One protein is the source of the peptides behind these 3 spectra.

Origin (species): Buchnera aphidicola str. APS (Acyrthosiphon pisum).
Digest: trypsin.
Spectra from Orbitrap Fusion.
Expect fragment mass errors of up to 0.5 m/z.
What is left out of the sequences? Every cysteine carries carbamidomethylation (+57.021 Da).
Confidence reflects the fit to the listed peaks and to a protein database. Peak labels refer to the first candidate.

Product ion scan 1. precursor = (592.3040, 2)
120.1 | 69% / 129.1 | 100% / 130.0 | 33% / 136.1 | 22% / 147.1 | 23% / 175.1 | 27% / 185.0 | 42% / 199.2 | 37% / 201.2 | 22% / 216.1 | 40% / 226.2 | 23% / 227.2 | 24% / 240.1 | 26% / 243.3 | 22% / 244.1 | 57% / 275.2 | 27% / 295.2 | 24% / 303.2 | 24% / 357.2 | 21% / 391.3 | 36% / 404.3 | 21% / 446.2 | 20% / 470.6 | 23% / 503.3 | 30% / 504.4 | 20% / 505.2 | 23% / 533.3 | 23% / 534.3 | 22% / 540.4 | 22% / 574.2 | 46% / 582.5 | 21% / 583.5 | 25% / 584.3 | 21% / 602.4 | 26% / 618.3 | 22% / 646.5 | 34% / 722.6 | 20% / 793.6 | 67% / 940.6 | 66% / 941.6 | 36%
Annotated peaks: 147.1 is y1 | 275.2 is y2 | 404.3 is y3 | 533.3 is y4 | 646.5 is y5 | 793.6 is y6 | 940.6 is y7 | 244.1 is b2 | 391.3 is b3 | 129.1 is y1-18 | 226.2 is b2-18 | 227.2 is b2-17 | 216.1 is a2 | 583.5 is precursor-18^2 | 120.1 is immonium F | 941.6 is y7+i
Interpretation: NEFFLEEKK 0.99

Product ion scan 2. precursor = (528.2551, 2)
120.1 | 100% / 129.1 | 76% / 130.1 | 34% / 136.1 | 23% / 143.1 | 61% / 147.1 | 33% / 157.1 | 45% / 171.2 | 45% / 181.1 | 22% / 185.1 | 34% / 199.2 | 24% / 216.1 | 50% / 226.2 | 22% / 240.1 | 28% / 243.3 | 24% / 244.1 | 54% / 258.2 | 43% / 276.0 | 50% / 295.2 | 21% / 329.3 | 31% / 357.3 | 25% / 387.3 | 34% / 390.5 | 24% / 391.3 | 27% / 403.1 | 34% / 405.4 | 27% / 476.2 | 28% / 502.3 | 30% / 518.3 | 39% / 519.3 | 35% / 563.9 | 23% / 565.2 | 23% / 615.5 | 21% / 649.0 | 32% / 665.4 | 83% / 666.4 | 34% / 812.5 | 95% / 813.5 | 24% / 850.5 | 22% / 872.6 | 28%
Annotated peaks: 147.1 is y1 | 518.3 is y4 | 665.4 is y5 | 812.5 is y6 | 244.1 is b2 | 391.3 is b3 | 129.1 is y1-18 | 226.2 is b2-18 | 216.1 is a2 | 120.1 is immonium F | 666.4 is y5+i | 813.5 is y6+i
Interpretation: NEFFLEEK 0.99

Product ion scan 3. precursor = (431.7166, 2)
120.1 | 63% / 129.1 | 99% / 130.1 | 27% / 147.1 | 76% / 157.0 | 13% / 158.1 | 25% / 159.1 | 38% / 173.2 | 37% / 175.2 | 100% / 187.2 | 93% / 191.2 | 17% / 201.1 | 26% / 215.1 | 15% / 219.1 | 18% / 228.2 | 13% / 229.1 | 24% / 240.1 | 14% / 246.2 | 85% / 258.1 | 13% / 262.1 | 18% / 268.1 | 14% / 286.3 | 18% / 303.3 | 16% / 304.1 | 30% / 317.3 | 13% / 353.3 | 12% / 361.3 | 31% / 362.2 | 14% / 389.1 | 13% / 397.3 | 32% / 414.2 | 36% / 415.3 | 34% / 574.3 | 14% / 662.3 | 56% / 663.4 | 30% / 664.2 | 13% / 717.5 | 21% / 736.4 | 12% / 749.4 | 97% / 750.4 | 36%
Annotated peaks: 175.2 is y1 | 262.1 is y2 | 361.3 is y3 | 303.3 is y5^2 | 662.3 is y6 | 749.4 is y7 | 201.1 is b2 | 258.1 is b3 | 157.0 is y1-18 | 158.1 is y1-17 | 240.1 is b3-18 | 173.2 is a2 | 663.4 is y6+i | 750.4 is y7+i
Interpretation: ISGEDVSR 0.99

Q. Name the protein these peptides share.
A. 2-oxoglutarate dehydrogenase E1 component (sucA, P57388).

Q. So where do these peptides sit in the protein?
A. NEFFLEEK (510-517), NEFFLEEKK (510-518), ISGEDVSR (590-597).

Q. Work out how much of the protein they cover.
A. Of the 909 residues in the protein, the peptides cover 17, or 2%.